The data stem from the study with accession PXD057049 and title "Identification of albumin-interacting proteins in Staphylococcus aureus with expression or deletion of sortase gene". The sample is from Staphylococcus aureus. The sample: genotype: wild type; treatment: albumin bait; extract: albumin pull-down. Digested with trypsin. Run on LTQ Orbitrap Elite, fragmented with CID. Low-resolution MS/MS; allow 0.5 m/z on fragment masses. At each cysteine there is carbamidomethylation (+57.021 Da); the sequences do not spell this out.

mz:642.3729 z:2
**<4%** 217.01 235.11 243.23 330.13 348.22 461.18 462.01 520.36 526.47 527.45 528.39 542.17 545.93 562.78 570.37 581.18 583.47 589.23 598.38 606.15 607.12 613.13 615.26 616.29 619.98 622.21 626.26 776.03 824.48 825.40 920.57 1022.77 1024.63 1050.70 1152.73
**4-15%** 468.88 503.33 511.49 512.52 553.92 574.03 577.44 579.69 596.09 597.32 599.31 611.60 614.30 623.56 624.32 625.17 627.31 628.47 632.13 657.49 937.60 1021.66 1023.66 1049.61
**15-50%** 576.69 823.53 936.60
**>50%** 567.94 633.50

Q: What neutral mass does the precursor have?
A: By the relation M = (m/z − 1.00728) × 2, M is 1282.731 Da.

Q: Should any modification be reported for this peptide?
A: Yes, report oxidation on M3.

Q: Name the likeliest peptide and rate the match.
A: RPM[+15.9949]IIPVISEI
Match probability: 98%

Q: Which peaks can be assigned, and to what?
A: 243.23 (y2-H2O) | 330.13 (y3-H2O) | 348.22 (y3) | 461.18 (y4) | 468.88 (b8++) | 503.33 (b9-H2O++) | 512.52 (b9++) | 567.94 (b10-H2O++) | 627.31 (b5) | 628.47 (b5 M+1) | 633.50 (parent-H2O++) | 657.49 (y6) | 823.53 (b7) | 824.48 (b7 M+1) | 936.60 (b8) | 937.60 (b8 M+1) | 1023.66 (b9) | 1024.63 (b9 M+1) | 1152.73 (b10)

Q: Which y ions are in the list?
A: y3, y4 and y6.

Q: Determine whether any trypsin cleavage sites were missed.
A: None were missed.

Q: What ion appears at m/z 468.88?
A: You are looking at b8++ at m/z 468.88, which corresponds to the first 8 residues (RPMIIPVI), charge 2+.

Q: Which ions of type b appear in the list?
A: b5, b7, b8, b9 and b10.